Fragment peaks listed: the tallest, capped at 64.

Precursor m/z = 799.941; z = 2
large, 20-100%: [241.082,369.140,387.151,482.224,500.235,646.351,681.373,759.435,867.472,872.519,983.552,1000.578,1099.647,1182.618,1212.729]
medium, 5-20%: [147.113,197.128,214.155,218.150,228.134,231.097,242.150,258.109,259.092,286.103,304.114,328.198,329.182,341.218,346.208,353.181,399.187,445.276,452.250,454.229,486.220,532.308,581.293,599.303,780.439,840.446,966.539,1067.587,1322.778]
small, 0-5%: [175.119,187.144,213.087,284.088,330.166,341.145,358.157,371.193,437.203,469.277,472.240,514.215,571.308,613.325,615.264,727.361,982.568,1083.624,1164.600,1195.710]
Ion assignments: 147.113 is y1, 218.150 is y2, 346.208 is y3, 445.276 is y4, 532.308 is y5, 646.351 is y6, 759.435 is y7, 872.519 is y8, 1000.578 is y9, 1099.647 is y10, 1212.729 is y11, 259.092 is b2, 387.151 is b3, 500.235 is b4, 599.303 is b5, 727.361 is b6, 840.446 is b7, 328.198 is y3-H2O, 329.182 is y3-NH3, 982.568 is y9-H2O, 983.552 is y9-NH3, 1195.710 is y11-NH3, 1322.778 is y12-H2O, 241.082 is b2-H2O, 369.140 is b3-H2O, 482.224 is b4-H2O, 581.293 is b5-H2O, 231.097 is a2, 472.240 is a4, 571.308 is a5, 214.155 is int. QI-CO, 228.134 is int. VQ, 242.150 is int. QI, 258.109 is int. EQ, 341.218 is int. QIV, 353.181 is int. EQI-H2O, 371.193 is int. EQI, 469.277 is int. QIVQ
Leading candidate: EEQIVQLLNSVQAK
Est. probability: 99%
Modifications: none
Elemental formula: C69H119N19O24
Intensity explained: 75%
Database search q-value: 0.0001
From protein: ATP-dependent DNA/RNA helicase DHX36 (Dhx36, Q8VHK9)
Residues: 85-98
Precursor neutral mass: 1597.867 Da

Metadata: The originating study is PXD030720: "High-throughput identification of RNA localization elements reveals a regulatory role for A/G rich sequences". The sample was taken from Mus musculus. The digesting enzyme was trypsin. Acquired on Q Exactive HF. Fragment m/z values are singly charged equivalents where a charge could be assigned, and as recorded otherwise.